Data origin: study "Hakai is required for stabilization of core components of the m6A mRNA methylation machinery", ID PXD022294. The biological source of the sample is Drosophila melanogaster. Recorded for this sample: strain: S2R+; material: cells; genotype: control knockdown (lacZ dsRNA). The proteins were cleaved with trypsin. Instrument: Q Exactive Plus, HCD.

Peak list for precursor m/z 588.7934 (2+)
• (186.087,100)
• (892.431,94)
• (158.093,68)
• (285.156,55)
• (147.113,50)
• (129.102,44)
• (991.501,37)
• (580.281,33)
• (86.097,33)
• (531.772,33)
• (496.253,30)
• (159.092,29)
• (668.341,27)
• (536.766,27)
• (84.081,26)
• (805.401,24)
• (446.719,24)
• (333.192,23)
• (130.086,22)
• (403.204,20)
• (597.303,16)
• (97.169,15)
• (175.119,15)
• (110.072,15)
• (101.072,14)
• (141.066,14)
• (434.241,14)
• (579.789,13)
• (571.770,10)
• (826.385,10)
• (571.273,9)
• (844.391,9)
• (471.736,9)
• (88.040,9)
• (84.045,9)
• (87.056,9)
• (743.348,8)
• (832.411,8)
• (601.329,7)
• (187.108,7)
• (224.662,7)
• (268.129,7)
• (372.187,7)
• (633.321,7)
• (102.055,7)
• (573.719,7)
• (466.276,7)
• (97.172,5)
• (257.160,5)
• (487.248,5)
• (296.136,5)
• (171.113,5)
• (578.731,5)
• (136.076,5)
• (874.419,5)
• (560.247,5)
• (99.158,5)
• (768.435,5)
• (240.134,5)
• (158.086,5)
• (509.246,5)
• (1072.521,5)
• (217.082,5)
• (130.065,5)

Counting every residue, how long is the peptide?
10 residues long.

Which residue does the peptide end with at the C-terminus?
Lysine (K)

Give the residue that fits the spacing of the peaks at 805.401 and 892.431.
The spacing comes out at 87.030. That corresponds to serine (S), residue mass 87.032.

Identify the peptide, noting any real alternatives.
NAVSHAYTWK - almost certain

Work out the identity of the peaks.
147.113 is y1, 333.192 is y2, 434.241 is y3, 597.303 is y4, 668.341 is y5, 805.401 is y6, 403.204 is y6²⁺, 892.431 is y7, 446.719 is y7²⁺, 991.501 is y8, 496.253 is y8²⁺, 531.772 is y9²⁺, 186.087 is b2, 285.156 is b3, 372.187 is b4, 509.246 is b5, 580.281 is b6, 743.348 is b7, 844.391 is b8, 129.102 is y1-H2O, 130.086 is y1-NH3, 874.419 is y7-H2O, 487.248 is y8-H2O²⁺, 268.129 is b3-NH3, 826.385 is b8-H2O, 87.056 is a1, 158.093 is a2, 257.160 is a3, 579.789 is precursor-H2O²⁺, 171.113 is AV internal, 187.108 is VS internal, 296.136 is SHA internal, 84.081 is Imm-K-NH3, 110.072 is Imm-H, 136.076 is Imm-Y, 159.092 is Imm-W